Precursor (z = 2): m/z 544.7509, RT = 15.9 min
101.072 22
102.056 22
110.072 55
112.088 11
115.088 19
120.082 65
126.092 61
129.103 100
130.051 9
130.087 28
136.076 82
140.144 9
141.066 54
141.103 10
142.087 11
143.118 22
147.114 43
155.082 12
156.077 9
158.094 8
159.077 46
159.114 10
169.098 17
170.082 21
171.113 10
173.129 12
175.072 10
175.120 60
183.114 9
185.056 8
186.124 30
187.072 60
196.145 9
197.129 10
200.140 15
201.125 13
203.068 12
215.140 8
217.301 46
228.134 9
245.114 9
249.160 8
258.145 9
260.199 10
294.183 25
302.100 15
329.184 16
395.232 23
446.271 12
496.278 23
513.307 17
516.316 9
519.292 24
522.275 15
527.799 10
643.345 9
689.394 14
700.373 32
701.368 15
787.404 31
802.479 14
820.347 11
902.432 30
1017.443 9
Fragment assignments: 147.114 (y1 +K); 294.183 (y2 +F); 395.232 (y3 +T); 496.278 (y4 +T); 643.345 (y5 +F); 700.373 (y6 +G); 787.404 (y7 +S); 902.432 (y8 +D); 187.072 (b2 +AD); 302.100 (b3 +D); 129.103 (y1-18); 130.087 (y1-17); 159.077 (a2); 120.082 (F immonium); 701.368 (y6 isotope)
Matches:
1) ADDSGFTTFK	confident, 99%
Chemical formula: C48H69N11O18
Calculated mass: 1087.4822 Da
Precursor mass error: +4.6 ppm
Backbone bonds with an ion: 8 of 9
Source protein: Dirigent protein (DIR21_0, A0A8J8XI05)
Taxon: Zea mays

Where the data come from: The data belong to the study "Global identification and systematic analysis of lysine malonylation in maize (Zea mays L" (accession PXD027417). The sample was obtained from Zea mays. Recorded for this sample: strain: Qingnong-11; material: young leaves; time: four-leaf stage; setting: greenhouse, 25 °C; extract: anti-malonyllysine antibody enrichment of tryptic peptides. Digestion: trypsin. The instrument in this experiment was Q Exactive Plus; ions were fragmented by HCD.